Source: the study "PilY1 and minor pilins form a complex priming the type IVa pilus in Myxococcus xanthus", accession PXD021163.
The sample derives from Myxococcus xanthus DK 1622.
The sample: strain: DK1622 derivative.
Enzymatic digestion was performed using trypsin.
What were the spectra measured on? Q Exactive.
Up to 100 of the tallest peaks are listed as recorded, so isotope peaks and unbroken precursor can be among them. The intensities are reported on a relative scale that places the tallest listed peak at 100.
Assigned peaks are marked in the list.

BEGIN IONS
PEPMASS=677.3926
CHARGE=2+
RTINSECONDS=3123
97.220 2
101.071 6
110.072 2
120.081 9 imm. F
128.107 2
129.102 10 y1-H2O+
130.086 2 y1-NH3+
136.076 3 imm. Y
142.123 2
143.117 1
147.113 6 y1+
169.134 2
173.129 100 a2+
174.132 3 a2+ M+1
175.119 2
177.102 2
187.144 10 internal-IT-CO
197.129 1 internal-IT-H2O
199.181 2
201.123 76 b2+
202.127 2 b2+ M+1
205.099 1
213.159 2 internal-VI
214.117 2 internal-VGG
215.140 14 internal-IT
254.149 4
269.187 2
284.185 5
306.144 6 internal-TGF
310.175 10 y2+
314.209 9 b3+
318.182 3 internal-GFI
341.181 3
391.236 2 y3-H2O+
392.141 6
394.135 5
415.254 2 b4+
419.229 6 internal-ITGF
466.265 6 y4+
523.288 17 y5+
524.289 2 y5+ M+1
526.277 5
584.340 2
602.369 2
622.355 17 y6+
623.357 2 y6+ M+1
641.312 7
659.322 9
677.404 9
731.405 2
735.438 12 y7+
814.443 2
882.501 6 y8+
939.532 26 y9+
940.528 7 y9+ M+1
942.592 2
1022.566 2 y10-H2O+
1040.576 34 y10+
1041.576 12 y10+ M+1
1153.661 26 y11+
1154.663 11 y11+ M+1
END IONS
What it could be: {"TVITGFIVGGVYK": "99%"}
Modifications: none
Mass error: +0.2 ppm
Explained intensity: 84%
Bonds covered: 10 of 12
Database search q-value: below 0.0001
From protein: Oligopeptide transporter, OPT family (MXAN_3356, Q1D720)
Taxon: Myxococcus xanthus
Measured neutral mass: 1352.771 Da
Order taken from the database: T1-V2, G10-V11